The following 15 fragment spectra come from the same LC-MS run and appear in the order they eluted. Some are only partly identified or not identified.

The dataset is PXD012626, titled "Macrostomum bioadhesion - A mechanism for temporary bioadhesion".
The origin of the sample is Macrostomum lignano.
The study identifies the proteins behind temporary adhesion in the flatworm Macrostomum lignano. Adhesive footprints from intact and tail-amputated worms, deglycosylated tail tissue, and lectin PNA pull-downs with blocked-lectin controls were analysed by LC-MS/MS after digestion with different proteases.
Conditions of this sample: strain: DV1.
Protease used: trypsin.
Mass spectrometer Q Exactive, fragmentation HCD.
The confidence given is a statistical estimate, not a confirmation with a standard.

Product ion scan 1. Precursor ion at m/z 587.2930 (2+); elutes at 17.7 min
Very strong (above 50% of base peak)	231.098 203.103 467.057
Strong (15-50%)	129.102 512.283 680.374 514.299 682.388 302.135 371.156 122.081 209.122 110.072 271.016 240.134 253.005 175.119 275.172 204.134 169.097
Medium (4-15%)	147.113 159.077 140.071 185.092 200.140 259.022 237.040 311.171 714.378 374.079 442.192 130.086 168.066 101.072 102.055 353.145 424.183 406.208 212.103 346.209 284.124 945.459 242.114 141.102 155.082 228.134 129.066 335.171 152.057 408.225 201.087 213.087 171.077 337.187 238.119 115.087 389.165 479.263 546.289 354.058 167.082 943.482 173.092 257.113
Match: SAANWPAEAAGK at M+1 [probable]
Measured neutral mass: 1172.571 Da (M+1 peak)
Matched peaks: [(129.102, "y1-H2O"), (275.172, "y3"), (204.134, "y2"), (147.113, "y1"), (159.077, "b2"), (130.086, "y1-NH3"), (102.055, "imm. E"), (406.208, "y8-H2O^2+"), (212.103, "b3-H2O"), (346.209, "y4"), (546.289, "y6")]

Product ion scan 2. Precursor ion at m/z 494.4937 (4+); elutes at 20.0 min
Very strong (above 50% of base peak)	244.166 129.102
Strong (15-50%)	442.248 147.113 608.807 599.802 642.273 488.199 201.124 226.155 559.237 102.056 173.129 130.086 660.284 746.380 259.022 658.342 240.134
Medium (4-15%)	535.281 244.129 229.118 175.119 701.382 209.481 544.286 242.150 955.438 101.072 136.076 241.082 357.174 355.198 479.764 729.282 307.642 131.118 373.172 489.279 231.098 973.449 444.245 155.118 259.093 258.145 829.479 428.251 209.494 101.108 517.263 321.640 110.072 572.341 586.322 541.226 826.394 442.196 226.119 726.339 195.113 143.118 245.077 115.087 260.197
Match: unidentified
Measured neutral mass: 1973.946 Da

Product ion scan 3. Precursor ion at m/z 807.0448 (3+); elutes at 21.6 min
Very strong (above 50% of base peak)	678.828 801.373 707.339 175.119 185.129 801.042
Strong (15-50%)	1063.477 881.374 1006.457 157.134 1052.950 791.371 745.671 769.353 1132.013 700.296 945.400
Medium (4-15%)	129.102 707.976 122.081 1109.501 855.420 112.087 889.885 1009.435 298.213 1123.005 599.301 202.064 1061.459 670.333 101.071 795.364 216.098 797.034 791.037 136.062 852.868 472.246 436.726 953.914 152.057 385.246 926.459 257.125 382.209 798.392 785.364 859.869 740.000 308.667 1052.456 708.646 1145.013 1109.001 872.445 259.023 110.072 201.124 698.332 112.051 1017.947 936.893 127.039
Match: IALSQQGGGGGDGGGGGGAAGGAAGGGNRR and a sodium ion in place of a proton (+21.982 Da), position not fixed by the fragments [possible]
Measured neutral mass: 2418.113 Da
Matched peaks: [(678.828, "y18^2+"), (801.373, "parent-NH3^3+"), (175.119, "y1"), (185.129, "b2"), (801.042, "parent-H2O^3+"), (1063.477, "b12"), (881.374, "y24-NH3^2+"), (157.134, "a2"), (1052.950, "y27-NH3^2+"), (745.671, "y28^3+"), (769.353, "y29^3+"), (945.400, "y25-NH3^2+"), (707.976, "y27^3+"), (1109.501, "y28-H2O^2+ iso1"), (855.420, "y10-NH3"), (112.087, "imm. R-NH3"), (889.885, "y24^2+"), (1009.435, "y26-NH3^2+"), (298.213, "b3"), (1123.005, "b29^2+"), (599.301, "y6-NH3"), (1061.459, "y27^2+"), (670.333, "y7-NH3"), (101.071, "imm. Q"), (216.098, "internal SQ"), (852.868, "y23-NH3^2+"), (472.246, "y11^2+"), (436.726, "y10^2+"), (953.914, "y25^2+"), (385.246, "b4"), (257.125, "internal QQ"), (798.392, "y9-NH3"), (308.667, "y6^2+"), (1052.456, "y27-H2O^2+"), (1145.013, "y29-NH3^2+"), (1109.001, "y28-H2O^2+"), (872.445, "y10"), (201.124, "internal LS"), (1017.947, "y26^2+")]

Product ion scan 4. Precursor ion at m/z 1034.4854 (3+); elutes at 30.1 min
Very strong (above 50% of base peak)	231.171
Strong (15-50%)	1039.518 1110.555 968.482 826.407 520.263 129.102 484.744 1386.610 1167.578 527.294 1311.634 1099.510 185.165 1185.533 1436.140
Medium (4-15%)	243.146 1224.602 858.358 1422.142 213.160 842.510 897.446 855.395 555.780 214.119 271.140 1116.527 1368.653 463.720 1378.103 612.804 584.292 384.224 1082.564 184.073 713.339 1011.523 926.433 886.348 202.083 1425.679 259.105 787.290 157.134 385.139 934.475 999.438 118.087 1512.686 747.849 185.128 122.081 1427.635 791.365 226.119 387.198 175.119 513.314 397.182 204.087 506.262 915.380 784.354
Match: LAGERPSDAAAAGGSGGSSGSNKPDGDSGSGGGVLV [confident]
Mass error: +1.6 ppm; Protein match: Prefoldin subunit 2 (BOX15_Mlig000929g2, A0A267GCQ8); Location: 135-170; Measured neutral mass: 3100.434 Da
Matched peaks: [(231.171, "y2"), (1039.518, "b11"), (1110.555, "b12"), (968.482, "b10"), (826.407, "b8"), (520.263, "b11^2+"), (484.744, "b10^2+"), (1386.610, "b33^2+"), (1167.578, "b13"), (527.294, "b5"), (1311.634, "b15"), (1099.510, "b25^2+"), (1185.533, "b27^2+"), (1436.140, "b34^2+"), (243.146, "internal NK"), (1224.602, "b14"), (1422.142, "y33-NH3^2+"), (213.160, "y2-H2O"), (897.446, "b9"), (555.780, "b12^2+"), (214.119, "internal AAA"), (271.140, "internal AAAG"), (1116.527, "y13"), (1368.653, "b16"), (1378.103, "b33-NH3^2+"), (612.804, "b14^2+"), (584.292, "b13^2+"), (1082.564, "a12"), (184.073, "internal SN-H2O"), (713.339, "b17^2+"), (1011.523, "a11"), (202.083, "internal SN"), (1425.679, "b17"), (259.105, "internal GSN"), (157.134, "a2"), (385.139, "internal PDGD"), (118.087, "y1"), (747.849, "b18-H2O^2+"), (185.128, "b2"), (1427.635, "b34-NH3^2+"), (791.365, "b19-H2O^2+"), (387.198, "internal GSNK")]

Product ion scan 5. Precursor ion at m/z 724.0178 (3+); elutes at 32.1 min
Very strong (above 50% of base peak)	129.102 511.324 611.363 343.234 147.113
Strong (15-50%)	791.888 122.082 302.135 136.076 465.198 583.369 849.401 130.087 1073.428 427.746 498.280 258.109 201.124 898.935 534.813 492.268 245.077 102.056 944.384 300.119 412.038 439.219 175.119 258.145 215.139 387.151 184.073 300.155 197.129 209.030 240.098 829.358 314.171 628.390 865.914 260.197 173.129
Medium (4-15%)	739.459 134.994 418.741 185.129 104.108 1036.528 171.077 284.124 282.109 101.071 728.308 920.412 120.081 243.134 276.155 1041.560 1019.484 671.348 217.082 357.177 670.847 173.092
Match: RVNQIKDEIEDTSSDYEK at M+1 [confident]
Measured neutral mass: 2169.032 Da (M+1 peak)
Matched peaks: [(129.102, "y1-H2O"), (611.363, "b5"), (147.113, "y1"), (136.076, "imm. Y"), (583.369, "a5"), (130.087, "y1-NH3"), (1073.428, "y9"), (427.746, "b7^2+"), (498.280, "b4"), (492.268, "b8^2+"), (102.056, "imm. E"), (944.384, "y8"), (439.219, "y3"), (258.145, "y2-H2O"), (829.358, "y7"), (865.914, "b15^2+"), (739.459, "b6"), (418.741, "b7-H2O^2+"), (101.071, "imm. Q"), (728.308, "y6"), (120.081, "b2-NH3^2+"), (276.155, "y2"), (671.348, "b11^2+ iso1"), (670.847, "b11^2+")]

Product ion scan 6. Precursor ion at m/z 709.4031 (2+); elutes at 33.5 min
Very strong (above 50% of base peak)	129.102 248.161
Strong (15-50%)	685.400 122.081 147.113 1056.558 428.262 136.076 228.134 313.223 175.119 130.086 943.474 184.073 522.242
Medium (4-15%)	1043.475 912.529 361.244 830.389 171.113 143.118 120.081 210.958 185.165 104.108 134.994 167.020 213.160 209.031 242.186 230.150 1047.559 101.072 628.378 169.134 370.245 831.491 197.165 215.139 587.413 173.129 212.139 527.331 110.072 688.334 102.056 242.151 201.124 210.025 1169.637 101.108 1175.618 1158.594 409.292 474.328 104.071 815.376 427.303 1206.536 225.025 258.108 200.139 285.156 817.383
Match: KLQEESDLLITK at M+1 [confident]
Measured neutral mass: 1416.792 Da (M+1 peak)
Matched peaks: [(129.102, "y1-H2O"), (248.161, "y2"), (147.113, "y1"), (1056.558, "b9"), (130.086, "y1-NH3"), (943.474, "b8"), (361.244, "y3"), (830.389, "b7"), (242.186, "b2"), (230.150, "y2-H2O"), (1047.559, "y9"), (101.072, "imm. Q"), (370.245, "b3"), (587.413, "y5"), (102.056, "imm. E"), (1169.637, "b10"), (101.108, "a1"), (1175.618, "y10"), (1158.594, "y10-NH3"), (474.328, "y4")]

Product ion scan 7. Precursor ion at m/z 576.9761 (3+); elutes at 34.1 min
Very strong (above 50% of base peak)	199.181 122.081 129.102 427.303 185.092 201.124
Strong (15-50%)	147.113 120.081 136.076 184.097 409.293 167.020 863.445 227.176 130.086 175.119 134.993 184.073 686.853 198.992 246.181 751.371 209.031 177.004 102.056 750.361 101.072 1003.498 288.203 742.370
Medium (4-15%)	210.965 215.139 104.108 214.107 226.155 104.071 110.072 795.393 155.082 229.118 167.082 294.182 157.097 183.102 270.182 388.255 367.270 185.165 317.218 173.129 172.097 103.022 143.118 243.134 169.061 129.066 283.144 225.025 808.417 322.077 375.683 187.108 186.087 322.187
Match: IIEGPSKDELEEAAVK at M+1 [probable]
Measured neutral mass: 1727.906 Da (M+1 peak)
Matched peaks: [(199.181, "a2"), (129.102, "y1-H2O"), (147.113, "y1"), (227.176, "b2"), (130.086, "y1-NH3"), (686.853, "y13^2+"), (246.181, "y2"), (751.371, "y14^2+"), (102.056, "imm. E"), (1003.498, "y9"), (742.370, "y14-H2O^2+"), (388.255, "y4"), (317.218, "y3")]

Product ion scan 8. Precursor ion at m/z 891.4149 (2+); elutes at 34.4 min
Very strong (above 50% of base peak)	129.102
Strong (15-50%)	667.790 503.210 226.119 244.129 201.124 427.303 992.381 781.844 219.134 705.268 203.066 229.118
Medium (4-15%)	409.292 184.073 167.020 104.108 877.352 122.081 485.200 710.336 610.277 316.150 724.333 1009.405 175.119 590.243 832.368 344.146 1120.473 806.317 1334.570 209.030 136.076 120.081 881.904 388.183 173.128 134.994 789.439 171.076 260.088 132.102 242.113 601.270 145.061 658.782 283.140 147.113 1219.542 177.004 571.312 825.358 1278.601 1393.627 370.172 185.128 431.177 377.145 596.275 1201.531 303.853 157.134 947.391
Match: SGDKDSDTADKVDIDSI at M+1 [confident]
Protein match: Uncharacterized protein (BOX15_Mlig026444g1, A0A267FUX6); Location: 77-93; Measured neutral mass: 1780.815 Da (M+1 peak)
Matched peaks: [(667.790, "b13^2+"), (503.210, "b5"), (244.129, "internal DK"), (201.124, "y2-H2O"), (992.381, "b10"), (781.844, "b15^2+"), (219.134, "y2"), (705.268, "b7"), (203.066, "internal DS"), (229.118, "internal DI"), (877.352, "b9"), (485.200, "b5-H2O"), (610.277, "b12^2+"), (316.150, "y3-H2O"), (724.333, "b14^2+"), (590.243, "b6"), (344.146, "internal DID"), (1120.473, "b11"), (806.317, "b8"), (1334.570, "b13"), (881.904, "parent-H2O^2+"), (388.183, "b4"), (789.439, "y7"), (260.088, "b3"), (132.102, "y1"), (601.270, "b12-H2O^2+"), (145.061, "b2"), (658.782, "b13-H2O^2+"), (1219.542, "b12"), (825.358, "b16^2+"), (1278.601, "y12"), (1393.627, "y13"), (370.172, "b4-H2O"), (431.177, "internal DIDS"), (1201.531, "b12-H2O")]

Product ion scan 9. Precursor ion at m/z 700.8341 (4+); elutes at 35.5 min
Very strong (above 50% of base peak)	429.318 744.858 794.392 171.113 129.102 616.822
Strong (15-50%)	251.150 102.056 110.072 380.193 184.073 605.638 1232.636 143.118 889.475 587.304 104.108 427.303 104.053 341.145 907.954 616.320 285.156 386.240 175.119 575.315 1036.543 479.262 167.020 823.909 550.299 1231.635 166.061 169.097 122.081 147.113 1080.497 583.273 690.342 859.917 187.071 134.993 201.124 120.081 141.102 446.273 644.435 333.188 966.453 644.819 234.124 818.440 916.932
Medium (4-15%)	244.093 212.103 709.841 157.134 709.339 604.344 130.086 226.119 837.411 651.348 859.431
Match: IHEVATEGENMVAEDHFAKDEIASR at M+2 [confident]
Measured neutral mass: 2799.307 Da (M+2 peak)
Matched peaks: [(744.858, "y13^2+"), (794.392, "y14^2+"), (171.113, "internal VA"), (251.150, "b2"), (102.056, "imm. E"), (110.072, "imm. H"), (380.193, "b3"), (143.118, "internal VA-CO"), (889.475, "y8"), (587.304, "y10^2+"), (104.053, "imm. M"), (175.119, "y1"), (575.315, "y5"), (1036.543, "y9"), (479.262, "b4"), (550.299, "b5"), (1080.497, "b10"), (690.342, "y6"), (859.917, "y15^2+"), (187.071, "internal EG"), (120.081, "imm. F"), (446.273, "y4"), (333.188, "y3"), (966.453, "b9"), (644.819, "y11^2+"), (818.440, "y7"), (916.932, "y16^2+"), (244.093, "internal EN"), (709.841, "y12^2+ iso1"), (709.339, "y12^2+"), (837.411, "b8"), (651.348, "b6")]

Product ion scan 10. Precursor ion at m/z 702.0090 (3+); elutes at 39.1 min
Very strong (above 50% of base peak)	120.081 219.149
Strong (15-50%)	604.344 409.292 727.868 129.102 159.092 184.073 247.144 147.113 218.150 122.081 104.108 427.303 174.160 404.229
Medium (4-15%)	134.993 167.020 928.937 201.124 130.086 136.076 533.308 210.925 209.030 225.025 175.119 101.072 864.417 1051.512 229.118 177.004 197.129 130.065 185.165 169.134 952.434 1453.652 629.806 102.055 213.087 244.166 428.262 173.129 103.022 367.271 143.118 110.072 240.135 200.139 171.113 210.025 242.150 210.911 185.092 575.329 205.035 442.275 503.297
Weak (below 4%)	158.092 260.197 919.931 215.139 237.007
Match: FVETGDPVPRDEEEVWAK at M+1 [probable]
Measured neutral mass: 2103.005 Da (M+1 peak)
Matched peaks: [(120.081, "imm. F"), (219.149, "a2"), (727.868, "y12^2+"), (129.102, "y1-H2O"), (159.092, "imm. W"), (247.144, "b2"), (147.113, "y1"), (218.150, "y2"), (404.229, "y3"), (928.937, "y16^2+"), (201.124, "y2-NH3"), (130.086, "y1-NH3"), (864.417, "y15^2+"), (229.118, "internal VE"), (197.129, "internal PV"), (169.134, "internal PV-CO"), (1453.652, "b13-H2O"), (629.806, "y10^2+"), (102.055, "imm. E"), (213.087, "internal DP"), (200.139, "y2-H2O"), (185.092, "internal DP-CO"), (503.297, "y4"), (919.931, "y16-H2O^2+")]

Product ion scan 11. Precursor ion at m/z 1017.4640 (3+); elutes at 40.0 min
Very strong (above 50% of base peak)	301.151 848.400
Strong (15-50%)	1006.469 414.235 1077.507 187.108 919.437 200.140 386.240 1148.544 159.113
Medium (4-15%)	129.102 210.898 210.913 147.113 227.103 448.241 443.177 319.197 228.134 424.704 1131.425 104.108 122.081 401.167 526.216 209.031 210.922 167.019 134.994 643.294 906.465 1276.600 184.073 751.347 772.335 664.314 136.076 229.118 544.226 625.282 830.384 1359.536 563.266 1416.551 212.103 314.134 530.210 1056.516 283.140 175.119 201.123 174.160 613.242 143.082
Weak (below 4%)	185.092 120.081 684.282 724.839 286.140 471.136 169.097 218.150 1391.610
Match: SVNIPESETVEEDDLDGAAASAPSTDETAK at M+2 [confident]
Protein match: Histidine kinase/HSP90-like ATPase domain-containing protein (BOX15_Mlig026879g2, A0A267DKT5); Location: 746-775; Measured neutral mass: 3049.370 Da (M+2 peak)
Matched peaks: [(301.151, "b3"), (848.400, "y8"), (1006.469, "y10"), (414.235, "b4"), (1077.507, "y11"), (187.108, "b2"), (919.437, "y9"), (200.140, "y2-H2O"), (386.240, "a4"), (1148.544, "y12"), (159.113, "a2"), (129.102, "y1-H2O"), (147.113, "y1"), (227.103, "internal PE"), (448.241, "y4"), (443.177, "internal PESE"), (319.197, "y3"), (228.134, "internal NI"), (424.704, "y8^2+"), (401.167, "internal DLDG"), (643.294, "internal PESETV"), (1276.600, "y14"), (751.347, "y7"), (664.314, "y6"), (229.118, "internal VE"), (544.226, "internal PESET"), (830.384, "y8-H2O"), (563.266, "y5"), (314.134, "internal PES"), (530.210, "internal PSTDE"), (1056.516, "b10"), (283.140, "b3-H2O"), (201.123, "y2-NH3"), (143.082, "internal AA"), (185.092, "internal PS"), (286.140, "internal LDG"), (169.097, "b2-H2O"), (218.150, "y2")]

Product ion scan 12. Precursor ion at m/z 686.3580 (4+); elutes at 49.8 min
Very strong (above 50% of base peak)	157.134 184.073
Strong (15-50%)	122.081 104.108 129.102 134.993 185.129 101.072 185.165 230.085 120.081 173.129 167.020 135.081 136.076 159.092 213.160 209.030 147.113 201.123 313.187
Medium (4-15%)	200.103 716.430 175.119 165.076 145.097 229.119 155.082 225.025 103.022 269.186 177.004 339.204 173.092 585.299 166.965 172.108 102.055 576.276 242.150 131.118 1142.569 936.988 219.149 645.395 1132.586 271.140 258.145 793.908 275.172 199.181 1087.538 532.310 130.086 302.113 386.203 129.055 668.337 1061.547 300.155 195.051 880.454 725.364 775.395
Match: AIQAAIDWLEKNQQADTEALKEQK at M+1 [confident]
Measured neutral mass: 2741.403 Da (M+1 peak)
Matched peaks: [(157.134, "a2"), (129.102, "y1-H2O"), (185.129, "b2"), (101.072, "imm. Q"), (159.092, "imm. W"), (147.113, "y1"), (313.187, "b3"), (716.430, "y6"), (102.055, "imm. E"), (936.988, "y16^2+"), (645.395, "y5"), (1132.586, "y10"), (271.140, "internal QAA"), (258.145, "y2-NH3"), (275.172, "y2"), (1087.538, "y18^2+"), (532.310, "y4"), (130.086, "y1-NH3"), (386.203, "y3-H2O"), (1061.547, "y9"), (300.155, "internal AID"), (880.454, "y15^2+"), (725.364, "y18^3+")]

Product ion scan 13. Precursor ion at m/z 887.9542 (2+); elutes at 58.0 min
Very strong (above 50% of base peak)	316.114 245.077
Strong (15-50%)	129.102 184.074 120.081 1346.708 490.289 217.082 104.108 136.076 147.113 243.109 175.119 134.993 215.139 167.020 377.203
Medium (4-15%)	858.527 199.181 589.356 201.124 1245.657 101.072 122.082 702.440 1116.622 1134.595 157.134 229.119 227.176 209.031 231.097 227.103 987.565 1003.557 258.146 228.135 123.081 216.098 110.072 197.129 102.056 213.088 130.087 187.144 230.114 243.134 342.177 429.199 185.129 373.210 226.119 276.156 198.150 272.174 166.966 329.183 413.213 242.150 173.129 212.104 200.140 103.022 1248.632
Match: DEAITEEEGVLVLTEK [confident]
Mass error: +3.1 ppm; Measured neutral mass: 1773.894 Da
Matched peaks: [(316.114, "b3"), (245.077, "b2"), (129.102, "y1-H2O"), (1346.708, "y12"), (490.289, "y4"), (217.082, "a2"), (147.113, "y1"), (215.139, "internal IT"), (377.203, "y3"), (858.527, "y8"), (589.356, "y5"), (1245.657, "y11"), (702.440, "y6"), (1116.622, "y10"), (157.134, "internal AI-CO"), (231.097, "internal TE"), (987.565, "y9"), (258.146, "y2-H2O"), (197.129, "internal IT-H2O"), (102.056, "imm. E"), (213.088, "internal TE-H2O"), (130.087, "y1-NH3"), (187.144, "internal IT-CO"), (429.199, "b4"), (185.129, "internal AI"), (276.156, "y2")]

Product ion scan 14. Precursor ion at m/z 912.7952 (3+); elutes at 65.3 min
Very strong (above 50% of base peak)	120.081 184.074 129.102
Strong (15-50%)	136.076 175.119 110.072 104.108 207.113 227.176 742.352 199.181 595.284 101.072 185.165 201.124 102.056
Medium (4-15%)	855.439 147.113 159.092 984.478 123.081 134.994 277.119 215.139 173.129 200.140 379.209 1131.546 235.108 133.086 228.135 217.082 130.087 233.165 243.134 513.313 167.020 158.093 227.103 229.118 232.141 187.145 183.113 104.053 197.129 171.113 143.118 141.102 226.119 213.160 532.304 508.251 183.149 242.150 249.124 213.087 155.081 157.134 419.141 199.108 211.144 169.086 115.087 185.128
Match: LLISNLDFGVTDSDLFELFSEFGR at M+2 [probable]
Measured neutral mass: 2735.364 Da (M+2 peak)
Matched peaks: [(120.081, "imm. F"), (175.119, "y1"), (227.176, "b2"), (742.352, "y6"), (199.181, "a2"), (595.284, "y5"), (102.056, "imm. E"), (855.439, "y7"), (984.478, "y8"), (379.209, "y3"), (1131.546, "y9"), (158.093, "y1-NH3"), (232.141, "y2"), (508.251, "y4"), (419.141, "internal TDSD")]

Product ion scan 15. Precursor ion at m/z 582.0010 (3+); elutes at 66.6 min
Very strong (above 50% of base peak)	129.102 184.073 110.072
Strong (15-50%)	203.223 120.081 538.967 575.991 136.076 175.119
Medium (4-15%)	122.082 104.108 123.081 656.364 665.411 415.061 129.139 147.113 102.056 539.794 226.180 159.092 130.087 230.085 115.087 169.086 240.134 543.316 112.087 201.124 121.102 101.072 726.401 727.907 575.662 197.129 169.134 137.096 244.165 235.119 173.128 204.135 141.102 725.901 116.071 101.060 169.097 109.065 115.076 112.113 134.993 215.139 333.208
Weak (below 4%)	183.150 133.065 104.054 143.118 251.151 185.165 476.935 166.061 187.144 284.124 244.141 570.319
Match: FKRPETYRPPRAPK at M+1 [likely]
Measured neutral mass: 1742.981 Da (M+1 peak)
Matched peaks: [(129.102, "y1-H2O"), (120.081, "imm. F"), (575.991, "parent-NH3^3+"), (136.076, "imm. Y"), (656.364, "y11^2+"), (665.411, "y6"), (147.113, "y1"), (102.056, "imm. E"), (539.794, "b8^2+"), (130.087, "y1-NH3"), (543.316, "y9^2+"), (112.087, "imm. R-NH3"), (726.401, "y12-NH3^2+ iso1"), (575.662, "parent-H2O^3+"), (244.165, "y2"), (725.901, "y12-NH3^2+"), (333.208, "y6^2+")]